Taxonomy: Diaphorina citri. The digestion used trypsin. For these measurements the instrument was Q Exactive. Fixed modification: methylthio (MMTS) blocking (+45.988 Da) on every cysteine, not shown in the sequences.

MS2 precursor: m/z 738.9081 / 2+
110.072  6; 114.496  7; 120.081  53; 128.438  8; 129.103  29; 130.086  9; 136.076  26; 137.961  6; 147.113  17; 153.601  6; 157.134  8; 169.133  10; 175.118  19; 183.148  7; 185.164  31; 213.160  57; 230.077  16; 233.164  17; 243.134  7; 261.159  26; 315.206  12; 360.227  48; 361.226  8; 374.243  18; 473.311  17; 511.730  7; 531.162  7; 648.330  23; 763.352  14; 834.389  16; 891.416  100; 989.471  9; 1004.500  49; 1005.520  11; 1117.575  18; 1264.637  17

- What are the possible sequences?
  #1 VLFLLGADEGSISR (prob. 0.99)

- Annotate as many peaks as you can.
  - y1, 175.118
- y6, 648.330
- y7, 763.352
- y8, 834.389
- y9, 891.416
- y10, 1004.500
- y11, 1117.575
- y12, 1264.637
- b2, 213.160
- b3, 360.227
- b4, 473.311
- a2, 185.164
- int LF-CO, 233.164
- int LF, 261.159
- int LFL, 374.243
- immonium F, 120.081

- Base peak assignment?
  That's y9 at m/z 891.416, in other words the last 9 residues (GADEGSISR), charge 1+.

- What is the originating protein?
  NADH-ubiquinone oxidoreductase 75 kDa subunit, mitochondrial (LOC103507325, A0A3Q0ITM9), residues 288 to 301.

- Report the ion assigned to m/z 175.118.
  The peak at m/z 175.118 is assigned to y1, which represents the last residue (R), charge 1+.